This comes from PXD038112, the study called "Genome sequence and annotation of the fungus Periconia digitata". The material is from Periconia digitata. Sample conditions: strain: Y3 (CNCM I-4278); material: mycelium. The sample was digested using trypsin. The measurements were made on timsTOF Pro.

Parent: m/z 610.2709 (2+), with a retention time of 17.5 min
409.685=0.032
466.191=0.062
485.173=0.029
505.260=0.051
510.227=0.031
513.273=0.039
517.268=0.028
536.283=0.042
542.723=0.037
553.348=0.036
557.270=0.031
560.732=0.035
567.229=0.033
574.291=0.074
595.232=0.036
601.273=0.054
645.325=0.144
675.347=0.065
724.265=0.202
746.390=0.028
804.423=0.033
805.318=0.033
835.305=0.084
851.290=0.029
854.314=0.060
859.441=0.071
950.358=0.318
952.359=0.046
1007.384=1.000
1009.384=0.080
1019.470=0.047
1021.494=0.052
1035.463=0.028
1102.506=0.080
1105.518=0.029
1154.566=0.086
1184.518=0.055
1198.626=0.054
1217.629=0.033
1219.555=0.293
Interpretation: VLGPEEEMC[Carbamidomethyl]R
Conf.: very strong, 99%
Could also be: none close
Modifications: carbamidomethylation on C9
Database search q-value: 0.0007
Protein's organism: Periconia digitata
Observed mass: 1218.527 Da
Residues whose order the peaks leave open: P4-E5, M8-R10
Peaks accounted for:
466.19: y3
595.23: y4
724.27: y5
950.36: y7
1007.38: y8
560.73: y9^2
835.31: y6-H2O
601.27: precursor-H2O^2